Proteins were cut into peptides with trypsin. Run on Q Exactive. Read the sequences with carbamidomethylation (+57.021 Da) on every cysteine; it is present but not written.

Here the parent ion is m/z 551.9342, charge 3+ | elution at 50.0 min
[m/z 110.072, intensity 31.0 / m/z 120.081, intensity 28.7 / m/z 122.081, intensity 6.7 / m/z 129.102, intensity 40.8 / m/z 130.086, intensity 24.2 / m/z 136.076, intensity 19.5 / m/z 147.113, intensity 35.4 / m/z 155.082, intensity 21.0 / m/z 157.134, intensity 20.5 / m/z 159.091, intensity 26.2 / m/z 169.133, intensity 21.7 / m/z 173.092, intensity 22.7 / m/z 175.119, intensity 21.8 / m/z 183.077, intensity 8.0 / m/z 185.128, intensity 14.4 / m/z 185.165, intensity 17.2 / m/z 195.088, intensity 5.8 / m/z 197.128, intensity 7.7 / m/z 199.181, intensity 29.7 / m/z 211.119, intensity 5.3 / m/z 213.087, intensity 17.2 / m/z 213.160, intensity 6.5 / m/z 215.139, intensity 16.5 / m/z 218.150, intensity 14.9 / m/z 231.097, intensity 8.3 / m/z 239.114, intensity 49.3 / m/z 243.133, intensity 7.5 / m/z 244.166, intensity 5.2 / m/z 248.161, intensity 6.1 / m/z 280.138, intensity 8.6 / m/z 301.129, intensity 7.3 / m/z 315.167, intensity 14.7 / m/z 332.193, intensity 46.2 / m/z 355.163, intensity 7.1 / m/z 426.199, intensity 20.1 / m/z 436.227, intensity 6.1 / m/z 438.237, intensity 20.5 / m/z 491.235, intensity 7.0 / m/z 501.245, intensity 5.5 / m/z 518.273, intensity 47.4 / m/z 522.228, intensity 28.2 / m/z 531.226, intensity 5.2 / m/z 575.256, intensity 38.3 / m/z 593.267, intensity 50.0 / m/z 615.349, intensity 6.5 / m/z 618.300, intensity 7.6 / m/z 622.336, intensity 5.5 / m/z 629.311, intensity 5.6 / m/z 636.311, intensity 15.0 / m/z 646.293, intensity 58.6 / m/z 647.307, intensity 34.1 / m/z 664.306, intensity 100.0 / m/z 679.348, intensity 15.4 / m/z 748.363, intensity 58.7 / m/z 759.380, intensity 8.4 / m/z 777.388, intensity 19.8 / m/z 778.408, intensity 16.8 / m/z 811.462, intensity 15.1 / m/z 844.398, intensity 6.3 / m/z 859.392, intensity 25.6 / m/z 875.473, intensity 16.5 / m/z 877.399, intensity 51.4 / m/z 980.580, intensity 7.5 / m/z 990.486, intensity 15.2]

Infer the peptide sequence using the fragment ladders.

A neutral mass of 1652.781 Da follows from the precursor at m/z 551.9342 with charge 3+.

y fragments, read from the C-terminus, starting with one water and one proton (19.018):
y1 147.113: +128.095 = K
y2 218.150: +71.037 = A
y3 332.193: +114.043 = N
y4 518.273: +186.080 = W
y5 647.307: +129.034 = E
y6 748.363: +101.056 = T
y7 877.399: +129.036 = E
y8 990.486: +113.087 = L/I
Between the last y ion and the whole peptide (MH+): 663.30 = a gap (residues unknown)

b ladder (N-terminus first), start = proton (1.007):
b2 239.114: +238.107 = tentatively H + T, order unknown
b(n) 522.228: +283.114 = tentatively P + W, order unknown
b(n) 593.267: +71.039 = A
b(n) 664.306: +71.039 = A
b(n) 777.388: +113.082 = L/I

Putting the steps together: {238.107}{283.114}AALETEWNAK. This is not a full sequence. L stands for leucine or isoleucine, which have the same mass.

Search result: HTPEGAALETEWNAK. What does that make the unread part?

HT weighs 238.107, for the gap of 238.107.
PEG weighs 283.117, for the gap of 283.114.
Total: 1652.779 Da calculated, 1652.781 Da from the precursor.

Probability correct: 0.99
Interpreted peaks: immonium H at 110.072, y1-H2O at 129.102, y1-NH3 at 130.086, y1 at 147.113, internal AL-CO at 157.134, immonium W at 159.091, internal AL at 185.128, a2 at 211.119, internal ET-H2O at 213.087, internal LE-CO at 215.139, y2 at 218.150, internal ET at 231.097, b2 at 239.114, internal LE at 243.133, internal WN at 301.129, y3-NH3 at 315.167, y3 at 332.193, internal PEGA at 355.163, internal PEGAA at 426.199, y4-NH3 at 501.245, y4 at 518.273, b5 at 522.228, b6-H2O at 575.256, b6 at 593.267, y5-H2O at 629.311, a7 at 636.311, b7-H2O at 646.293, y5 at 647.307, b7 at 664.306, y6 at 748.363, b8-H2O at 759.380, b8 at 777.388, y7-H2O at 859.392, y7 at 877.399, y8 at 990.486